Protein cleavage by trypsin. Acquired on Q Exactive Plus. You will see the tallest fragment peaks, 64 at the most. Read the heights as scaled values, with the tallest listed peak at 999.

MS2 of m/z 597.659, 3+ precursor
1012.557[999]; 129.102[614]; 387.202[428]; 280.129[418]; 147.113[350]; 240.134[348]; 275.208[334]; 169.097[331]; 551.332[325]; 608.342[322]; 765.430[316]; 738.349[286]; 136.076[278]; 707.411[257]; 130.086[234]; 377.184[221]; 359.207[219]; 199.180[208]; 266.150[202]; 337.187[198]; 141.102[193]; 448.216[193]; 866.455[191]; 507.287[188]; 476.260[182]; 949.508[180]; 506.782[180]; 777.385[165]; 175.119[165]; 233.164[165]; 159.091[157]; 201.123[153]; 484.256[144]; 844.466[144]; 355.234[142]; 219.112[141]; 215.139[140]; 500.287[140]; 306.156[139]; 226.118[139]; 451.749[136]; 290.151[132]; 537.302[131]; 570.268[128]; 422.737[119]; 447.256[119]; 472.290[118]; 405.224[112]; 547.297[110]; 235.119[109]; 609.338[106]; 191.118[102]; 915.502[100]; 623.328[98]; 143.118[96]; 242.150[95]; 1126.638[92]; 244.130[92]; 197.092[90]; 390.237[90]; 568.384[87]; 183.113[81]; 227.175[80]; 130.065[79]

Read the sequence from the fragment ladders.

The precursor has m/z 597.659 and charge 3+, which gives a neutral mass of 1789.955 Da.

Beginning at water plus a proton (19.018), read the y ions from the C-terminus:
y1 147.113: +128.095 = K
y2 275.208: +128.095 = K
y3 390.237: +115.029 = D
y4 537.302: +147.065 = F
y5 608.342: +71.040 = A
y6 707.411: +99.069 = V
y7 844.466: +137.055 = H
y8 915.502: +71.036 = A
y9 1012.557: +97.055 = P
Taking the last y ion from MH+ leaves 778.41 = unidentified residues

From the N-terminus, the b series, with one proton (1.007) as its origin:
b(n) 280.129: +279.122 = unidentified residues
b(n) 377.184: +97.055 = P
b(n) 448.216: +71.032 = A

Given the precursor mass, the b ion at 448.216 and the y ion at 1012.557 break bonds that are 331.20 apart: unidentified residues

What the steps support is [gap 279.122]PA[gap 331.20]PAHVAFDKK; they leave the rest open.

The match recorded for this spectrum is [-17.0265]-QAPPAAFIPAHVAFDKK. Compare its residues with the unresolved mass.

279.122 Da is [-17.0265]-QAP, whose residues add up to 279.122.
331.20 Da is AFI, whose residues add up to 331.190.
Its calculated mass is 1789.952 Da, and the precursor gives 1789.955.

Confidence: confident, 99%
Annotated peaks: [(129.102, "y1-H2O"), (130.086, "y1-NH3"), (147.113, "y1"), (240.134, "int. PAA"), (266.150, "int. APP"), (275.208, "y2"), (280.129, "b3"), (290.151, "int. AAF"), (306.156, "int. PAH"), (337.187, "int. APPA"), (377.184, "b4"), (387.202, "int. PAAF"), (390.237, "y3"), (405.224, "int. PAHV"), (422.737, "y7²⁺"), (448.216, "b5"), (476.260, "int. PAHVA"), (484.256, "int. PPAAF"), (500.287, "int. PAAFI"), (506.782, "y9²⁺"), (507.287, "y9²⁺ M+1"), (537.302, "y4"), (608.342, "y5"), (623.328, "int. PAHVAF"), (707.411, "y6"), (844.466, "y7"), (915.502, "y8"), (1012.557, "y9")]